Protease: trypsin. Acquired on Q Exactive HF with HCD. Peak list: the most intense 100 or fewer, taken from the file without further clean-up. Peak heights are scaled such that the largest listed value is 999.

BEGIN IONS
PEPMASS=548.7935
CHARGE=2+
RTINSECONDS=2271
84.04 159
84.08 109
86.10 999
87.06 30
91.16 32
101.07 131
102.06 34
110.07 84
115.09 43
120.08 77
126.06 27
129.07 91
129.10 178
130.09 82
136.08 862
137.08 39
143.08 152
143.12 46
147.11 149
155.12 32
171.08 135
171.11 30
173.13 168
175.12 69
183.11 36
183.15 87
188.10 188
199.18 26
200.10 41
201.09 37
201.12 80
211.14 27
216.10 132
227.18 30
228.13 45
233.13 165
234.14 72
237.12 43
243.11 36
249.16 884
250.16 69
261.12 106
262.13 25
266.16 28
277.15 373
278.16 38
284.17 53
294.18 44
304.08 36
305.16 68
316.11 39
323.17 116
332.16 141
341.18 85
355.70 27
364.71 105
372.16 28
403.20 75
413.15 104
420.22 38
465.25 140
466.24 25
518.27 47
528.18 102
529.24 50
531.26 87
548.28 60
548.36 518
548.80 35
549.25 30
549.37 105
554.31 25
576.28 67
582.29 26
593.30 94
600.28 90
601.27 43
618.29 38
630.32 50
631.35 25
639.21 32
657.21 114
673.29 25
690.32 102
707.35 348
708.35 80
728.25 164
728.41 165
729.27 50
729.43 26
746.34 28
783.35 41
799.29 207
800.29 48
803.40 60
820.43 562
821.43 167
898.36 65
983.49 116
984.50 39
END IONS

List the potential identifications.
LYLNQGNFK
Posterior probability: 0.99
Close rivals: none

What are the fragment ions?
84.04	immonium Q-NH3
84.08	immonium K-NH3
86.10	immonium L/I
87.06	immonium N
101.07	immonium Q
120.08	immonium F
129.10	y1-H2O
130.09	y1-NH3
136.08	immonium Y
137.08	immonium Y iso1
147.11	y1
228.13	int LN
233.13	y4++
243.11	int NQ
249.16	a2
250.16	a2 iso1
277.15	b2
278.16	b2 iso1
294.18	y2
465.25	y4
576.28	y5-NH3
593.30	y5
690.32	y6-NH3
707.35	y6
708.35	y6 iso1
803.40	b7
820.43	y7
821.43	y7 iso1
983.49	y8
984.50	y8 iso1